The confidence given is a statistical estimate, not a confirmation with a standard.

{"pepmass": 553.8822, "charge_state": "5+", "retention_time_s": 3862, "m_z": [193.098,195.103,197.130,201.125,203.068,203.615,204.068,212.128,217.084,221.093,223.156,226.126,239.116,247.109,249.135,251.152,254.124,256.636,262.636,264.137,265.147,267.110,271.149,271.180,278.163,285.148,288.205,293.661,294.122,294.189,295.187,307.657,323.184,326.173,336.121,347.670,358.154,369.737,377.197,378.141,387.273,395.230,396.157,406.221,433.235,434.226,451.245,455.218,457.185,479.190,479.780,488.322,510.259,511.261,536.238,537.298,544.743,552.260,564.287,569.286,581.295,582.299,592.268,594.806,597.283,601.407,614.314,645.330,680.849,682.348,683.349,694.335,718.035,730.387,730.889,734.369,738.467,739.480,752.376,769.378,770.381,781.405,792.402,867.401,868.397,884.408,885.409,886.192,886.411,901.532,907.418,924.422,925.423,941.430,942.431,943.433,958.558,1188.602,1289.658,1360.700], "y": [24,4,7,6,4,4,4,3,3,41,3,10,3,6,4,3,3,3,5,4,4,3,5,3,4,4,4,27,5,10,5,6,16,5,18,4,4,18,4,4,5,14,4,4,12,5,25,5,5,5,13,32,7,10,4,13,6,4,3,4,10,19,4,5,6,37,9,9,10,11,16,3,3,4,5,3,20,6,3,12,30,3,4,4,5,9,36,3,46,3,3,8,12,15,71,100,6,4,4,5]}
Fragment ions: 601.407 -> y5+ | 488.322 -> y4+ | 451.245 -> b3+ | 738.467 -> y6+ | 369.737 -> y6++ | 336.121 -> internal-DGY | 323.184 -> b2+ | 479.780 -> y8++ | 537.298 -> y9++ | 433.235 -> b3-H2O+ | 226.126 -> b3++ | 680.849 -> y12++ | 614.314 -> b4+ | 645.330 -> y11++ | 924.422 -> b16-NH3++ | 958.558 -> y8+ | 597.283 -> b4-NH3+ | 307.657 -> b4++ | 295.187 -> a2+ | 594.806 -> y10++ | 455.218 -> internal-PVEE | 730.889 -> y13++ isotope | 387.273 -> y3+ | 1360.700 -> y12+ | 326.173 -> internal-PVE | 396.157 -> internal-EEH | 730.387 -> y13++ | 378.141 -> internal-EEH-H2O | 1289.658 -> y11+ | 1188.602 -> y10+ | 347.670 -> b5-NH3++ | 288.205 -> y2+ | 358.154 -> internal-GYH | 694.335 -> b5-NH3+ | 718.035 -> y19+++ | 901.532 -> y7+ | 271.180 -> y2-NH3+
First choice: K[+57.0215]HQYPVEEHTVATDDGYHLTVLR [very weak, 30%] / [+57.0215]-KHQYPVEEHTVATDDGYHLTVLR [very weak, 25%] / KH[+57.0215]QYPVEEHTVATDDGYHLTVLR [very weak, 20%]
Precursor neutral mass: 2764.375 Da

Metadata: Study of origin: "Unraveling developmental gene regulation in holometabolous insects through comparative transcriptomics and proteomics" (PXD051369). organism=Bombyx mori. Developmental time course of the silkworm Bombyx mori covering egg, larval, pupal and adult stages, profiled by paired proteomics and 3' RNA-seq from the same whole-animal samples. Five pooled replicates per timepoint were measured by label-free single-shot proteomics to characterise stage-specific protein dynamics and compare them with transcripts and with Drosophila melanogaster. Conditions of this sample: material: whole animal; time: egg, freshly laid (white); stage: egg. Cleaved with trypsin. Mass spectrometer Orbitrap Exploris 480, fragmentation HCD.